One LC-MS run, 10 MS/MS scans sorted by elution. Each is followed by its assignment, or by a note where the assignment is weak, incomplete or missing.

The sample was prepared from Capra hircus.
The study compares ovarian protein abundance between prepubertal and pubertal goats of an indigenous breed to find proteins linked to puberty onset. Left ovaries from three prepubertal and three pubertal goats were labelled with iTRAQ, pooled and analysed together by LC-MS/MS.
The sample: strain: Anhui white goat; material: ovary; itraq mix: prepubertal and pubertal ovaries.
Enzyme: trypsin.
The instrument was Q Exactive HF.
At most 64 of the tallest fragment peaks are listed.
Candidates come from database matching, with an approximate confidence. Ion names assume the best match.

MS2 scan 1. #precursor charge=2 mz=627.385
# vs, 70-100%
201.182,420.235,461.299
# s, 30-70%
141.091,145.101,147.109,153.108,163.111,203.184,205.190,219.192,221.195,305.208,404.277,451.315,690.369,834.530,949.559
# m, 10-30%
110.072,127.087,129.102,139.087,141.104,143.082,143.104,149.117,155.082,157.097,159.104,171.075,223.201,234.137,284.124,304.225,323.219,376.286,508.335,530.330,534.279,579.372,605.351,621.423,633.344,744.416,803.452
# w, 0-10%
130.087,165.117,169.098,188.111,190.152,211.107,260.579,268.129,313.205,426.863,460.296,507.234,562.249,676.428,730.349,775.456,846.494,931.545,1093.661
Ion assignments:
305.208 → tag ion
420.235 → b1
451.315 → y1
534.279 → b3
605.351 → a4
621.423 → y3
633.344 → b4
690.369 → b5
775.456 → a6
803.452 → b6
834.530 → y6
Putative peptide: [iTRAQ8plex]-N[Deamidated]GGVGIK[iTRAQ8plex]
Reliability: 95%
Share of listed intensity explained: 23%
Bond coverage: 5 of 6
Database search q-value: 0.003

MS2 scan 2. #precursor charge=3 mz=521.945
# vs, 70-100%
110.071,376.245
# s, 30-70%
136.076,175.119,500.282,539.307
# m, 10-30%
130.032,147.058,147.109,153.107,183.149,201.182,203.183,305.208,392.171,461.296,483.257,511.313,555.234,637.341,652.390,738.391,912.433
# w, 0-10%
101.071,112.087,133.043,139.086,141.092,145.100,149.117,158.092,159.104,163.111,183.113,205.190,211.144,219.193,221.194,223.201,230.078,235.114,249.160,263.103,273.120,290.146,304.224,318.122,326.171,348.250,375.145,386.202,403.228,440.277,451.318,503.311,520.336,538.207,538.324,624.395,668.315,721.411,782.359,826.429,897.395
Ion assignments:
110.071 → imm. H
112.087 → imm. R-NH3
136.076 → imm. Y
158.092 → y1-NH3
175.119 → y1
183.149 → internal PL-CO
211.144 → internal PL
273.120 → y2-NH3
290.146 → y2
326.171 → internal PLD
348.250 → a1
376.245 → b1
386.202 → y3-NH3
403.228 → y3
483.257 → y4-NH3
500.282 → y4
511.313 → a2
539.307 → b2
624.395 → a3
637.341 → y5
652.390 → b3
738.391 → y6
826.429 → b4
912.433 → y7
Putative peptide: [iTRAQ8plex]-AYIC[Propionamide]THPLDR
Reliability: 90%
Share of listed intensity explained: 65%
Bond coverage: 9 of 9
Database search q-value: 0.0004

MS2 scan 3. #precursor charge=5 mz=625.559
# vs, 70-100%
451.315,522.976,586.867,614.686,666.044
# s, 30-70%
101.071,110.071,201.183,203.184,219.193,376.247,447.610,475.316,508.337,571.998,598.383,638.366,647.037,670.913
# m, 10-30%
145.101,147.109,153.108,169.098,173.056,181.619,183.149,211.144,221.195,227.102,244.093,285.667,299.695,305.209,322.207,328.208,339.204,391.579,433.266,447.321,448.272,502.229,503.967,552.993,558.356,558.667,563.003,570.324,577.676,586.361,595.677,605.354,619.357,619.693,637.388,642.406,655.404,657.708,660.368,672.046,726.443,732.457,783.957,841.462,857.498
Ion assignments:
101.071 → imm. Q
110.071 → imm. H
169.098 → internal PA
173.056 → internal DG
227.102 → internal PE
244.093 → internal DGA
285.667 → b2++
299.695 → y2++
305.209 → tag ion
376.247 → b1
391.579 → b5+++
447.610 → b7+++
451.315 → y1
502.229 → internal PEFQ
522.976 → b9+++
570.324 → b2
571.998 → b10+++
586.867 → b5++
598.383 → y2
614.686 → b11+++
638.366 → b12+++
670.913 → b7++
672.046 → b13+++
726.443 → y4
783.957 → b9++
841.462 → y5
857.498 → b10++
Putative peptide: [iTRAQ8plex]-AH[Carbamidomethyl]LGK[iTRAQ8plex]PAPEFQATAVVDGAFK[iTRAQ8plex]
Reliability: 75%

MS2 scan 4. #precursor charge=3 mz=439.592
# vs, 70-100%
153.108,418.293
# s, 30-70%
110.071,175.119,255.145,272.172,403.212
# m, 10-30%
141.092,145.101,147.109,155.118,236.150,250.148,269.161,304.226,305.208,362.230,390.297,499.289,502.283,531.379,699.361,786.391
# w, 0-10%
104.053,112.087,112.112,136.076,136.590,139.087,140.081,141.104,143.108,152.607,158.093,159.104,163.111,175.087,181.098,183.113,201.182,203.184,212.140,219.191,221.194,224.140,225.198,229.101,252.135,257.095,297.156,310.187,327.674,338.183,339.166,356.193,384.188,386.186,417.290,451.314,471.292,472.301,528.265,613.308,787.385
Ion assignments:
104.053 → imm. M
112.087 → imm. R-NH3
136.590 → y2++
155.118 → internal T[Dehydrated]V-CO
158.093 → y1-NH3
175.119 → y1
183.113 → internal T[Dehydrated]V
229.101 → internal MP
255.145 → y2-NH3
272.172 → y2
297.156 → internal NT[Dehydrated]V
384.188 → internal SNT[Dehydrated]V
386.186 → y3-NH3
403.212 → y3
418.293 → b1
502.283 → y4
531.379 → b2
699.361 → y6
786.391 → y7
Putative peptide: [iTRAQ8plex]-LLSNT[Dehydrated]VMPR
Reliability: 80%
Could also be: [iTRAQ8plex]-LLS[Dehydrated]NTVMPR, 5%
Positional isomers that this scan does not fully resolve.

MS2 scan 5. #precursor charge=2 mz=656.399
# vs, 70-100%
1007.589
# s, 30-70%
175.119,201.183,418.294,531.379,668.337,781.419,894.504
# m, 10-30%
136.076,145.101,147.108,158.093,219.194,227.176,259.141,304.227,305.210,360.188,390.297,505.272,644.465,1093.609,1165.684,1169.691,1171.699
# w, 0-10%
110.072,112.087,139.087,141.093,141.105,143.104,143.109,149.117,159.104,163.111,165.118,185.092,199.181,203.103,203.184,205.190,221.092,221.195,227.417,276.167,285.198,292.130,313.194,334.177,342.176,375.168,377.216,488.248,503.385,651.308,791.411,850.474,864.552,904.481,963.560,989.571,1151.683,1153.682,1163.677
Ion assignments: none
Putative peptide: no peptide assigned

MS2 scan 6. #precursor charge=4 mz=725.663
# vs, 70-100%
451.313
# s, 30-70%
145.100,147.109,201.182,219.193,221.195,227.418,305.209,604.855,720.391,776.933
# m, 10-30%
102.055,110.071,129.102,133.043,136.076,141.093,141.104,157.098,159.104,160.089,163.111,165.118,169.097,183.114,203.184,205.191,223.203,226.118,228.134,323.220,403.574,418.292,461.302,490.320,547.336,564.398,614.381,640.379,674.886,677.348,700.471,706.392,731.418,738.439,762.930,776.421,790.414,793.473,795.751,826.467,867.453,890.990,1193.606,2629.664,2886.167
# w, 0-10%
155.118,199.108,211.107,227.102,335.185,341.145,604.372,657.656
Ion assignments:
102.055 → imm. E
133.043 → imm. C(cam)
305.209 → tag ion
418.292 → b1
451.313 → y1
490.320 → b3++
547.336 → b4++
564.398 → y2
604.855 → b5++
640.379 → b6++
720.391 → b7++
776.933 → b8++
793.473 → y4
826.467 → b9++
890.990 → b10++
Putative peptide: [iTRAQ8plex]-IK[iTRAQ8plex]ENDAC[Carbamidomethyl]LVEVNLNN[Deamidated]IK[iTRAQ8plex]
Reliability: 50%
Could also be: [iTRAQ8plex]-IK[iTRAQ8plex]ENDAC[Carbamidomethyl]LVEVNLN[Deamidated]NIK[iTRAQ8plex], 35%

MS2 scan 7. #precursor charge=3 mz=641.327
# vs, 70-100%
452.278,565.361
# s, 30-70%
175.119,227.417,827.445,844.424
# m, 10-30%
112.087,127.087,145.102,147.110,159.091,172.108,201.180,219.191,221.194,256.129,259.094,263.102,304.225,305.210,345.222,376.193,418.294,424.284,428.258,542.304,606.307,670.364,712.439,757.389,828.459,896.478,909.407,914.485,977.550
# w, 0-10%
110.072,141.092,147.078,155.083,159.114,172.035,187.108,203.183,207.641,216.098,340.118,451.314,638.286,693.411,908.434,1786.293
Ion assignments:
112.087 → imm. R-NH3
175.119 → y1
305.210 → tag ion
345.222 → y3
424.284 → a1
428.258 → y4-CH4SO
452.278 → b1
542.304 → y5-CH4SO
565.361 → b2
606.307 → y5
712.439 → b3
757.389 → y7-CH4SO
827.445 → b4
844.424 → y8-CH4SO
896.478 → b5-H2O
908.434 → y8
914.485 → b5
Putative peptide: [iTRAQ8plex]-FLFDSVSSQNM[Oxidation]GLR at M+1
Reliability: 65%
Could also be: [iTRAQ8plex]-FLFDSVSSQ[Deamidated]NM[Oxidation]GLR, 25%; [iTRAQ8plex]-FLFDSVSSQN[Deamidated]M[Oxidation]GLR, 5%
The 1 Da shift has two readings: isotope or deamidation.

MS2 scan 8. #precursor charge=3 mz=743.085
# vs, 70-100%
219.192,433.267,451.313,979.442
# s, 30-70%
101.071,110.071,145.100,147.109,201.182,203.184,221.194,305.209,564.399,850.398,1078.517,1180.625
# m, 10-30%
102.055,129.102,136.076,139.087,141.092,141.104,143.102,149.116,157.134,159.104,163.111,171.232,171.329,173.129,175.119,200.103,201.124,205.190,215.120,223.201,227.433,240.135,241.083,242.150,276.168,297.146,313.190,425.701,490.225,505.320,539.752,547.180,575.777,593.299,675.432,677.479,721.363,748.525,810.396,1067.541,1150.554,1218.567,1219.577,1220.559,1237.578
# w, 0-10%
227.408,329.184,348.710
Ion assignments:
101.071 → imm. Q
102.055 → imm. E
305.209 → tag ion
433.267 → b1
451.313 → y1
547.180 → internal C[Carbamidomethyl]QEE
564.399 → y2
593.299 → b2
677.479 → y3
721.363 → b3
748.525 → y4
850.398 → b4
979.442 → b5
1078.517 → b6
1218.567 → b8-H2O
1219.577 → b8-NH3
Putative peptide: [iTRAQ8plex]-QC[Carbamidomethyl]QEEVASLQAILK[iTRAQ8plex] at M+2
Reliability: 98%
Share of listed intensity explained: 42%
Bond coverage: 10 of 13
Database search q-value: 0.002

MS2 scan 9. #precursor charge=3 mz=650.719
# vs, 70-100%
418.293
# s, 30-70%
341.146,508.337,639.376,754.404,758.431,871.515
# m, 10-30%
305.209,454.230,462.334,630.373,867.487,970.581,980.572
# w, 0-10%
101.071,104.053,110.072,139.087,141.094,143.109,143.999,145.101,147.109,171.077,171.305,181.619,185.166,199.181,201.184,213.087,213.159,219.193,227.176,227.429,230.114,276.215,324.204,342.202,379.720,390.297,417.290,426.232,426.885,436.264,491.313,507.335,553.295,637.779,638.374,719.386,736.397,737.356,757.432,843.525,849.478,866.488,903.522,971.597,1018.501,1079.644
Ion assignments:
101.071 → imm. Q
104.053 → imm. M
199.181 → internal IL-CO
213.087 → internal PD
213.159 → internal LV
227.176 → internal IL
305.209 → tag ion
341.146 → internal PDQ
342.202 → internal ILD
390.297 → a1
418.293 → b1
454.230 → internal PDQL
553.295 → internal PDQLV
630.373 → b3
639.376 → y2
736.397 → y3-H2O
754.404 → y3
758.431 → b4
843.525 → a5
849.478 → y4-H2O
867.487 → y4
871.515 → b5
970.581 → b6
980.572 → y5
1079.644 → y6
Putative peptide: [iTRAQ8plex]-IPDQLVILDM[Carbamidomethyl]K[iTRAQ8plex]
Reliability: 75%

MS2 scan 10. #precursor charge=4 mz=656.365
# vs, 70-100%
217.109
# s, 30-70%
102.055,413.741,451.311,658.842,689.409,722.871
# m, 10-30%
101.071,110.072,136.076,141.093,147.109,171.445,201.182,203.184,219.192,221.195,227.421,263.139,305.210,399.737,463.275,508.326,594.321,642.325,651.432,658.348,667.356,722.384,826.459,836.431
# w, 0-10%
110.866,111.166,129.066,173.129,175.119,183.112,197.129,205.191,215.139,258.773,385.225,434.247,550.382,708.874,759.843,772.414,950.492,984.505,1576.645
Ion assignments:
101.071 → imm. Q
102.055 → imm. E
110.072 → imm. H
305.210 → tag ion
413.741 → b4++
451.311 → y1
463.275 → b5++
550.382 → y2
594.321 → b7++
651.432 → y3
658.842 → b8++
689.409 → b3
722.871 → b9++
772.414 → b10++
826.459 → b4
Putative peptide: [iTRAQ8plex]-LVD[Carbamidomethyl]HVFDEQVIDSLTVK[iTRAQ8plex]
Reliability: 70%